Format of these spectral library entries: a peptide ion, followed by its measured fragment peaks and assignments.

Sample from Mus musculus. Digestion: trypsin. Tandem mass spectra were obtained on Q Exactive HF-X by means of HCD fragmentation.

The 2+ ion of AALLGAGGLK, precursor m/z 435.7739
70.066	8	?
72.082	14	?
74.061	3	?
84.082	9	imm K-NH3
86.097	100	imm L/I
98.985	5	?
100.113	6	?
102.056	3	?
110.072	9	?
113.071	2	?
115.087	15	a2+
120.081	4	?
127.051	3	?
129.102	15	y1-H2O+
130.087	12	y1-NH3+
136.076	8	?
143.082	14	b2+
147.113	16	y1+
157.134	4	?
159.092	5	?
173.129	5	?
175.120	7	?
183.113	3	?
185.165	17	?
199.180	9	internal LL-CO
201.124	5	?
211.145	7	?
213.160	8	?
216.659	6	?
227.176	3	internal LL
240.134	5	?
246.157	3	?
251.151	3	?
254.149	2	?
256.166	14	b3+
260.197	4	y2+
288.119	5	?
302.830	3	?
328.199	6	?
333.188	3	?
335.230	3	?
345.225	6	?
356.192	4	?
357.141	2	?
359.196	2	?
374.241	4	y4+
387.220	2	?
396.222	5	?
402.221	2	?
405.229	7	?
411.228	7	?
420.233	8	?
426.235	5	?
428.178	5	?
442.279	2	?
502.299	22	y6+
531.305	5	?
559.272	3	?
560.312	4	?
614.325	3	?
615.383	12	y7+
659.387	7	?
673.358	2	?
728.463	3	y8+
Estimated confidence: 0.99

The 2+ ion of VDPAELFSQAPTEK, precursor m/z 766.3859
110.072	16	?
116.135	7	?
116.881	7	?
120.073	7	?
120.080	38	imm F
128.288	7	?
129.102	100	y1-H2O+
136.076	23	?
136.604	7	?
141.102	19	?
147.114	12	y1+
159.077	14	?
169.097	35	?
186.123	13	?
187.072	16	?
200.102	7	?
212.104	10	?
212.279	8	?
226.120	20	?
240.133	13	?
258.145	8	y2-H2O+
283.177	11	?
284.122	9	internal DPA
286.140	10	?
298.141	46	internal PAE
302.796	15	?
312.155	8	b3+
344.808	7	?
362.103	7	?
387.190	14	?
409.029	9	?
409.101	9	?
411.223	23	internal PAEL
412.220	10	?
427.696	7	?
428.242	9	?
430.130	7	?
474.255	39	y4+
475.181	7	?
476.788	12	?
512.236	17	b5+
526.245	9	?
527.246	9	?
545.290	23	y5+
659.338	38	y12++
673.347	9	y6+
697.343	10	?
705.408	9	?
720.651	9	?
760.384	44	y7+
784.494	11	?
844.412	12	?
866.404	10	?
907.457	60	y8+
908.448	23	?
957.546	12	?
1020.531	27	y9+
1095.383	10	?
1149.577	27	y10+
1150.566	14	?
1220.616	12	y11+
Estimated confidence: 0.99